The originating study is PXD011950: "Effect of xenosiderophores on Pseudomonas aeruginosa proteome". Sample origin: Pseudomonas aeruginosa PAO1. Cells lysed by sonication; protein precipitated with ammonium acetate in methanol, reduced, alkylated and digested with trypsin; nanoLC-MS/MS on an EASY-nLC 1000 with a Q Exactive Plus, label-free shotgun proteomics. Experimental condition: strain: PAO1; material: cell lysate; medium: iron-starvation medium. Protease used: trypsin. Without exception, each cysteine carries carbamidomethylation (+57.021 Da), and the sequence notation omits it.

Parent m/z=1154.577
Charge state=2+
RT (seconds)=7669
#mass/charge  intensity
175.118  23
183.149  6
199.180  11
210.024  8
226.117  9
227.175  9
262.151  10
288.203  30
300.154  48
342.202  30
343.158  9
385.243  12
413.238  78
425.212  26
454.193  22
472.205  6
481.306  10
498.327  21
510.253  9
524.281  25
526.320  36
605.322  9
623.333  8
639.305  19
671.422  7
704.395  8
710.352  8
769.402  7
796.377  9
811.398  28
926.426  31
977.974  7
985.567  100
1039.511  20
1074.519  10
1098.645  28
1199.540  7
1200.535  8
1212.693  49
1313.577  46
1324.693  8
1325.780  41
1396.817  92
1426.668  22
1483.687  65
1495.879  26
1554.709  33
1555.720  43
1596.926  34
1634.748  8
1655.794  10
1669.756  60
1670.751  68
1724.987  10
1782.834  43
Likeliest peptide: LLDALLDAGLNCIDTADVYSR (prob. 99%)
Modified residues: only the fixed ones
Share of listed intensity explained: 59%
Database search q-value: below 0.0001
From protein: Probable oxidoreductase (PA3795, Q9HXK2)
Species: Pseudomonas aeruginosa
Residues the ladder does not order: none
Fragment ions: 175.118 = y(1) | 199.180 = a(2) | 227.175 = b(2) | 262.151 = y(2) | 300.154 = LDA internal | 342.202 = b(3) | 385.243 = a(4) | 413.238 = b(4) | 425.212 = y(3) | 498.327 = a(5) | 524.281 = y(4) | 526.320 = b(5) | 639.305 = y(5) | 710.352 = y(6) | 811.398 = y(7) | 926.426 = y(8) | 1039.511 = y(9) | 1199.540 = y(10) | 1200.535 = y(10) isotope | 1313.577 = y(11) | 1426.668 = y(12) | 1483.687 = y(13) | 1554.709 = y(14) | 1555.720 = y(14) isotope | 1669.756 = y(15) | 1670.751 = y(15) isotope | 1782.834 = y(16)
Another precursor seems to contribute: EIDGGLQTVALNLPAIVTTDLR [z=2] - 288.203 = y(2) | 472.205 = b(5) | 605.322 = y(5) | 704.395 = y(6) | 985.567 = y(9) | 1098.645 = y(10) | 1212.693 = y(11) | 1325.780 = y(12) | 1396.817 = y(13) | 1495.879 = y(14) | 1596.926 = y(15) | 1724.987 = y(16)